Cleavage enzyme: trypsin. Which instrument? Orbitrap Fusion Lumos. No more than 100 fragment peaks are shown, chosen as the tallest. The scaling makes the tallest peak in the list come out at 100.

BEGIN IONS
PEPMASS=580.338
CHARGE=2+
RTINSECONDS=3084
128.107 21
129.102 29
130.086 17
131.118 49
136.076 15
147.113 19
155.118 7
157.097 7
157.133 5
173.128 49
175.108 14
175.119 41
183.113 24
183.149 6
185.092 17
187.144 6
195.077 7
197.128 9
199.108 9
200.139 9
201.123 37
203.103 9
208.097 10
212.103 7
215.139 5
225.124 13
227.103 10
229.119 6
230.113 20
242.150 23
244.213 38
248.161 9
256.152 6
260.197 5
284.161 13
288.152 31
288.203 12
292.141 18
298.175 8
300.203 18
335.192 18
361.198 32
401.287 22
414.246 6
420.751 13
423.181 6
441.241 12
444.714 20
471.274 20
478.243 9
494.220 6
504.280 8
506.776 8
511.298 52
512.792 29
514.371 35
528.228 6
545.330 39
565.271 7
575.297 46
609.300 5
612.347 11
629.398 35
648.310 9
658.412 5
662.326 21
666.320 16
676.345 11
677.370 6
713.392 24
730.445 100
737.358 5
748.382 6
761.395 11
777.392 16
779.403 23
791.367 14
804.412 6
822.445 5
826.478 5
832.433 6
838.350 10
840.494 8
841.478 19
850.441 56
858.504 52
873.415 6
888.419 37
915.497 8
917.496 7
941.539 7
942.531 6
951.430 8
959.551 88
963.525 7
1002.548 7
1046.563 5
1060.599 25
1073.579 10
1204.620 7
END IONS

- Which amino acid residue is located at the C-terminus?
  Arginine, i.e. R.

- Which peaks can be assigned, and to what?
  m/z 730.45: y6
m/z 959.55: y8
m/z 858.50: y7
m/z 173.13: a2
m/z 175.12: y1
m/z 201.12: b2
m/z 514.37: y4
m/z 629.40: y5
m/z 1060.60: y9
m/z 183.11: b2-18
m/z 401.29: y3
m/z 471.27: y8-18^2+
m/z 841.48: y7-17
m/z 420.75: y7-18^2+
m/z 284.16: b3-18
m/z 288.20: y2
m/z 840.49: y7-18
m/z 941.54: y8-18
m/z 942.53: y8-17

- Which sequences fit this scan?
  VTTQTDILIR
Confidence in the match: confident
Another precursor seems to contribute: LQPGHMATNELPLSTK, charge 3, m/z 579.64; its peaks: y1 147.11, b2 242.15, y2 248.16, y3 335.19, y5 545.33, y6 658.41, y9 1002.55, y10 1073.58, y11 1204.62